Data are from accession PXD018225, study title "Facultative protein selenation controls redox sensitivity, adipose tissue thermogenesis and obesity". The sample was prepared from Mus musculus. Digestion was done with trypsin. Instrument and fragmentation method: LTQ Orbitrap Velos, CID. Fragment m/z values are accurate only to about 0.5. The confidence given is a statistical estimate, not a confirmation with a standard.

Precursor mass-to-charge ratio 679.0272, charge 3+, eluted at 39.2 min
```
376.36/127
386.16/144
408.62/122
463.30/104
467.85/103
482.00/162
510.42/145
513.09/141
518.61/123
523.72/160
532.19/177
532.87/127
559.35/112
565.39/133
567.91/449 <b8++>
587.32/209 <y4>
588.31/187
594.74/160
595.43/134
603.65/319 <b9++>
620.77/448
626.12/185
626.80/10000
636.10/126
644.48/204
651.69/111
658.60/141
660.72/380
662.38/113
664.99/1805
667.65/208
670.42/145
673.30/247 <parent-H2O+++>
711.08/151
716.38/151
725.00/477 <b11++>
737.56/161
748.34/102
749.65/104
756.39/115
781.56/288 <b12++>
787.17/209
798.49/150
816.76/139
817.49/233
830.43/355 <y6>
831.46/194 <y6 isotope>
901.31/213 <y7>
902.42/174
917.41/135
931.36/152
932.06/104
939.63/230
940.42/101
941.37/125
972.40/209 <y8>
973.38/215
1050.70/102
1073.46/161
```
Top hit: [TMT6plex]-RLSTQFTAANELAC[Nethylmaleimide]R, 99%
PTMs: a TMT 6/10/11-plex tag on the N-terminus and N-ethylmaleimide on C14 | Molecular formula: C84[13C]4H144N25[15N]O27S | Calculated mass: 2034.0519 Da | Precursor mass error: +3.8 ppm | Bond coverage: 5 of 14 | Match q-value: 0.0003 | Protein match: Perilipin-1 (Plin1, Q8CGN5) | Location: 79-93 | Protein's organism: Mus musculus | Observed mass: 2034.060 Da | Order not shown by the fragments: R1-T7, N10-E11, A13-R15